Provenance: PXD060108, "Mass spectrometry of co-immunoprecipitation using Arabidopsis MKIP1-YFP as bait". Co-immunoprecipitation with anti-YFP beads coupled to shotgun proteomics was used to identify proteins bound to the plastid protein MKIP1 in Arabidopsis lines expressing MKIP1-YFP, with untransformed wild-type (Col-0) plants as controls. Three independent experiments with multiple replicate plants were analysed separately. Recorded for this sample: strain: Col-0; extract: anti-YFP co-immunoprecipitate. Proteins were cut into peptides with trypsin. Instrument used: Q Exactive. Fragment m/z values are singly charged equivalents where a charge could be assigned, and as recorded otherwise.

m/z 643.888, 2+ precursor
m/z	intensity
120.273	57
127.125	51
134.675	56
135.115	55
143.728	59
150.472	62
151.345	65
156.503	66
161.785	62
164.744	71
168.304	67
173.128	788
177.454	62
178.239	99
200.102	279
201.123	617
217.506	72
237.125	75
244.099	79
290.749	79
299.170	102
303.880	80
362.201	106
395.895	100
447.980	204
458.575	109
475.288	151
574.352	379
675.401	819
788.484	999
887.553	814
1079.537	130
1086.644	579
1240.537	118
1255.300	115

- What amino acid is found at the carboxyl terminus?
  It is lysine (K).

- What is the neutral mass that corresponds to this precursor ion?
  Mass (neutral) 1285.761 Da, computed as (m/z − 1.00728) × 2.

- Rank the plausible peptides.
  #1 SIAQVLTVISQK - 99%

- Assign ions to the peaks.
  - 362.201: y3 +SQK
- 475.288: y4 +I
- 574.352: y5 +V
- 675.401: y6 +T
- 788.484: y7 +L
- 887.553: y8 +V
- 1086.644: y10 +AQ
- 201.123: b2 +SI
- 173.128: a2
- 200.102: int(AQ)
- 299.170: int(AQV)